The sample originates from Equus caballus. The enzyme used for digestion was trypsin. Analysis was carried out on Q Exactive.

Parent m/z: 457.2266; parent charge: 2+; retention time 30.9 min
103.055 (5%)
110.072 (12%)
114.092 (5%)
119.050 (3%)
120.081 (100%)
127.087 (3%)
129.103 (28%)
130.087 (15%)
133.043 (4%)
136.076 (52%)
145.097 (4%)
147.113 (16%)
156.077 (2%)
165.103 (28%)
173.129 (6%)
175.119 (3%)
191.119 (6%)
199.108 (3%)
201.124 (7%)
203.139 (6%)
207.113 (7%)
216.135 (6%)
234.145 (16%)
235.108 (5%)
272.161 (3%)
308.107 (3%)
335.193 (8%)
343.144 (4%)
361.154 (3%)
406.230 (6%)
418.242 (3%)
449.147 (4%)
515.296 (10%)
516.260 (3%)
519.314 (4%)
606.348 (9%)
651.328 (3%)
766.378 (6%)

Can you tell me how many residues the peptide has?
The peptide has 8 residues.

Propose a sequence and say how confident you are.
FC(cam)SLATSK
Confidence in the match: 99%
Alternative assignments: nothing close

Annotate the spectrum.
imm(F): 120.081
y1-18: 129.103
y2: 234.145
y1: 147.113
y1-17: 130.087
y6: 606.348
y3: 335.193
internal SL: 201.124
y4: 406.230
internal SL-28: 173.129
y7: 766.378
y2-18: 216.135
y5: 519.314
imm(C(cam)): 133.043
internal C(cam)SL-18: 343.144
internal C(cam)SL: 361.154
internal SLA: 272.161
b2: 308.107

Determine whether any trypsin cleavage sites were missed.
Zero missed sites.

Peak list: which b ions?
b2.

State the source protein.
Complement C3 (C3, A0A9L0RG95), residues 945 to 952.